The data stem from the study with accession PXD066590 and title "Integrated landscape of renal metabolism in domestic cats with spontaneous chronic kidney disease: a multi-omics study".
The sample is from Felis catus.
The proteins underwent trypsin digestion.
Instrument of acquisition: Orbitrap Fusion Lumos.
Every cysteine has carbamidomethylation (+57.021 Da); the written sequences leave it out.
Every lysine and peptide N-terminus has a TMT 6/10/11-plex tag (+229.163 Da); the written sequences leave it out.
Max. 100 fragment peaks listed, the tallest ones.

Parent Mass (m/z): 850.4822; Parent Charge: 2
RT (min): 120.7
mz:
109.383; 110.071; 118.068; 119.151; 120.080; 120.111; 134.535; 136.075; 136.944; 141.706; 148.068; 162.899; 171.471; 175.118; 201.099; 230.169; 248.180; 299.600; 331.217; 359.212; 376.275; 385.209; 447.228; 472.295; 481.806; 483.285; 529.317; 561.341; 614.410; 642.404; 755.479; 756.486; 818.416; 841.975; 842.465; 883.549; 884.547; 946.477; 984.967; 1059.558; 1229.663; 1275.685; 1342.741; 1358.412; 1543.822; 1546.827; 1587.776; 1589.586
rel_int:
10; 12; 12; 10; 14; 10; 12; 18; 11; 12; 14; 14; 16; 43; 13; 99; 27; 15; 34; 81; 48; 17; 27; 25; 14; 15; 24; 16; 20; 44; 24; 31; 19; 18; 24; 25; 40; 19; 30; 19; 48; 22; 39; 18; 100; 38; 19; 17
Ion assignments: {"y1 +R": 175.118, "y5": 447.228, "b1 +E": 359.212, "b2 +L": 472.295, "b3 +G": 529.317, "b4 +L": 642.404, "b5 +L": 755.479, "b6 +Q": 883.549, "a1": 331.217, "p-17^2": 841.975, "tag ion": 230.169}
Interpretation: ELGLLQLQEGASGR (high, 99%)
Chemical formula: C70[13C]4H127N20[15N]O24
Mass error: +1.8 ppm
Intensity explained: 35%
Bond coverage: 8 of 13
Observed mass: 1698.950 Da
Order taken from the database: L7-E9, G10-G13